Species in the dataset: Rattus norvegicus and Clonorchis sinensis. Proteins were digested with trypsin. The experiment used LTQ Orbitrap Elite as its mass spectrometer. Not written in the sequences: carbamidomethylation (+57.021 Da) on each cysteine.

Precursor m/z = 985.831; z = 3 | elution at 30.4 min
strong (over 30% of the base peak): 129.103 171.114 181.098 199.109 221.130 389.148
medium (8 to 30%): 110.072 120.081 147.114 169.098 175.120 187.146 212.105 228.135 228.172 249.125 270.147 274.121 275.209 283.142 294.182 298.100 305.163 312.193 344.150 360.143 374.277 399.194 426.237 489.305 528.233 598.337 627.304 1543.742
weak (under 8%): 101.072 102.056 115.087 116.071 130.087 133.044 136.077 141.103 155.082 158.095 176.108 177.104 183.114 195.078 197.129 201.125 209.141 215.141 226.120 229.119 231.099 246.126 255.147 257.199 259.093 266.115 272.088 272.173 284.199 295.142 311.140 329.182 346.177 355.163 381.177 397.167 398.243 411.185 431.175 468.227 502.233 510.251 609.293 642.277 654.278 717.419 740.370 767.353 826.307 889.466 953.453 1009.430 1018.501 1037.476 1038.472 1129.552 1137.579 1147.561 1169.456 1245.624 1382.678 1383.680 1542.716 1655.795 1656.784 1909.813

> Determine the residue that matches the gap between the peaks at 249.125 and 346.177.
The spacing comes out at 97.052. That corresponds to proline (P), residue mass 97.053.

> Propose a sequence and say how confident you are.
TFPTINPATEEVICHVQEGDVEDVKK
Chance of being right: 0.99
Competing matches: none

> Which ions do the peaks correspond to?
101.072,imm(Q)
102.056,imm(E)
110.072,imm(H)
120.081,imm(F)
129.103,y1-H2O
130.087,y1-NH3
133.044,imm(C(cam))
147.114,y1
221.130,a2
249.125,b2
257.199,y2-H2O
270.147,internal PAT
275.209,y2
283.142,internal NPA
294.182,internal PTI-H2O
312.193,internal PTI
329.182,internal TIN
346.177,b3
360.143,internal TEE
374.277,y3
397.167,internal CHV
411.185,internal ICH
426.237,internal PTIN
489.305,y4
502.233,internal EVIC
510.251,internal VICH
528.233,internal PATEE
627.304,internal PATEEV
717.419,y6
889.466,y8
1018.501,y9
1129.552,y10-NH3
1245.624,y11
1382.678,y12
1383.680,y12 iso1
1542.716,y13
1655.795,y14
1656.784,y14 iso1

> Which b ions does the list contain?
b2 and b3.

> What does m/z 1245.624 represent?
At m/z 1245.624 the ion is y11, which denotes the last 11 residues (VQEGDVEDVKK), charge 1+.

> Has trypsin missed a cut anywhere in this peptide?
The count is 1, after K25.

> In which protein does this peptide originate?
Retinal dehydrogenase 1 (CSKR_102853, A0A419Q324, Clonorchis sinensis), residues 26 to 51 (shared; other genes: 1).